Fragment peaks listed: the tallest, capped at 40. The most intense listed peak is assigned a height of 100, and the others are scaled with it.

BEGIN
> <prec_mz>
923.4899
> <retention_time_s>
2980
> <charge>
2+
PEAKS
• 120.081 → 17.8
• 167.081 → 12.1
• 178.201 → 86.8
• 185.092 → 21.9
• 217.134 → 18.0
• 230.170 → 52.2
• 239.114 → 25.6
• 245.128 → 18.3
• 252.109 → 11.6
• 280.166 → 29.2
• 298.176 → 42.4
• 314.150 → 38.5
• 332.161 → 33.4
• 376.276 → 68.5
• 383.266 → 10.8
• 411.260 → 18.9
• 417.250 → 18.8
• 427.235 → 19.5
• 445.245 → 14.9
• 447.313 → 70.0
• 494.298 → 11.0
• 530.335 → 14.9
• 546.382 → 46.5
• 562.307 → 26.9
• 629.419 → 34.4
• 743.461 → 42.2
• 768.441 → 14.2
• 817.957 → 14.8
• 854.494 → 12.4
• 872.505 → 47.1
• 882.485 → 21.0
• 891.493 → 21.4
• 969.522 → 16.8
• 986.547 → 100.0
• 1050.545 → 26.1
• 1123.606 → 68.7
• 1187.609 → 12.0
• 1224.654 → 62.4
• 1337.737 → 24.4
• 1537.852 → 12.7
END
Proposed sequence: FPSLLTHNENM[Oxidation]VAK[TMT6plex] (prob. 0.99)
Modifications: oxidation on M11 and a TMT 6/10/11-plex tag on K14
Chemical formula: C79[13C]4H133N20[15N]O24S
Calculated monoisotopic mass: 1844.9658 Da
Precursor mass error: -0.3 ppm
Cleavages seen: 8 of 13
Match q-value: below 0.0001
Protein match: Large ribosomal subunit protein uL1 (Rpl10a, P53026)
Species: Mus musculus
Peak annotations: 120.081 immonium F, 217.134 a2, 230.170 cleaved tag, 245.128 b2, 280.166 int(PSL-H2O), 298.176 int(PSL), 314.150 b3-H2O, 332.161 b3, 376.276 y1, 411.260 int(PSLL), 417.250 a4, 427.235 b4-H2O, 445.245 b4, 447.313 y2, 546.382 y3, 629.419 y4-CH4SO, 743.461 y5-CH4SO, 872.505 y6-CH4SO, 891.493 precursor-CH4SO++, 986.547 y7-CH4SO, 1050.545 y7, 1123.606 y8-CH4SO, 1187.609 y8, 1224.654 y9-CH4SO, 1337.737 y10-CH4SO, 1537.852 y12-CH4SO

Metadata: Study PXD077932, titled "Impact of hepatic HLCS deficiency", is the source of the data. The material is from Mus musculus. The sample: run type: fraction series; material: liver; genotype: Hlcs floxed; time: 24 h fasted; tmt mix: eGFP-injected control and iCre-injected Hlcs liver knockout; fraction: 3. Cleavage enzyme: trypsin. The peptide ions were fragmented by HCD; the mass spectrometer was Orbitrap Fusion Lumos.